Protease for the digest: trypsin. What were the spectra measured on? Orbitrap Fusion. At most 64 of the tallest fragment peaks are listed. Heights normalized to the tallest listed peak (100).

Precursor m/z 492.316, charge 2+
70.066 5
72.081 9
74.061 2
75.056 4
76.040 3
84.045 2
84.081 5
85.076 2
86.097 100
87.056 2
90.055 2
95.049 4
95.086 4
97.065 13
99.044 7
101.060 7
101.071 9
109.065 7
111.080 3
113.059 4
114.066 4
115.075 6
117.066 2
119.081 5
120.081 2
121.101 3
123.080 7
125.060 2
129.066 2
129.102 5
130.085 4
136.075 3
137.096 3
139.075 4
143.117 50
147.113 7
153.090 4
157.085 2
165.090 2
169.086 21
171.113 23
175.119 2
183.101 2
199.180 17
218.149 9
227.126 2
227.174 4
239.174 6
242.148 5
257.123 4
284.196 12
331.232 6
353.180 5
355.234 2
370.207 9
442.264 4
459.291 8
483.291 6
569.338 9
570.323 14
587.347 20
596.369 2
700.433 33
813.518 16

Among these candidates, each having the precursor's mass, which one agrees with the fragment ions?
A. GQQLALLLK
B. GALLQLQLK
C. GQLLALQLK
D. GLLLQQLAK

GLLLQQLAK, listed as D.

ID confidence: almost certain
Peak assignments:
84.045	immonium Q-NH3
84.081	immonium K-NH3
86.097	immonium L/I
101.071	immonium Q
129.102	y1-H2O
130.085	y1-NH3
143.117	a2
147.113	y1
171.113	b2
199.180	int LL-CO
218.149	y2
227.174	int LL
242.148	int LQ
257.123	int QQ
284.196	b3
331.232	y3
355.234	int LLQ
370.207	int LQQ
442.264	y4-NH3
459.291	y4
483.291	int LLQQ
570.323	y5-NH3
587.347	y5
700.433	y6
813.518	y7